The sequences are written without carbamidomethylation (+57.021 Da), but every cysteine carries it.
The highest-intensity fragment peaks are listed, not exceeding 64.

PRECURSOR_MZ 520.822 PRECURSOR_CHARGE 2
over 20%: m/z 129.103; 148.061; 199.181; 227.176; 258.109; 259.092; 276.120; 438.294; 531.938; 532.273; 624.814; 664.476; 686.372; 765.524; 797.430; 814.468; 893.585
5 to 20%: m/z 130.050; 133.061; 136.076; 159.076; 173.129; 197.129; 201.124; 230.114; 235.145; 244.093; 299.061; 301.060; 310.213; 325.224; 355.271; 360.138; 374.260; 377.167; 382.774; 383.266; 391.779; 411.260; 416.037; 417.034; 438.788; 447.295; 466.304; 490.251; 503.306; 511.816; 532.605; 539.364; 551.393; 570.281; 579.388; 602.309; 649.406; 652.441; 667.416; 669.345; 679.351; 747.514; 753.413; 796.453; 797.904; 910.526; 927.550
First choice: IIKPVLTQE, very strong, 99%
Elemental formula: C48H85N11O14 | Monoisotopic mass: 1039.6277 Da | Intensity explained: 64% | From protein: DNA replication licensing factor MCM3 (MCM3, P25205) | Residues: 577-585 | Organism: Homo sapiens | Observed mass: 1039.629 Da | Residues whose order the peaks leave open: P4-V5
Fragment annotation: 130.050 y1-H2O, 148.061 y1, 197.129 internal PV, 199.181 a2, 227.176 b2, 230.114 internal TQ, 258.109 y2-H2O, 259.092 y2-NH3, 276.120 y2, 310.213 internal PVL, 325.224 internal KPV, 355.271 b3, 360.138 y3-NH3, 374.260 b7-H2O²⁺, 377.167 y3, 383.266 b7²⁺, 411.260 internal PVLT, 438.294 b8-H2O²⁺, 447.295 b8²⁺, 490.251 y4, 511.816 precursor-H2O²⁺, 551.393 b5, 664.476 b6, 669.345 y6-NH3, 686.372 y6, 747.514 b7-H2O, 765.524 b7, 796.453 y7-H2O, 814.468 y7, 893.585 b8, 910.526 y8-NH3, 927.550 y8

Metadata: Species sampled: Homo sapiens. Fragmentation = HCD.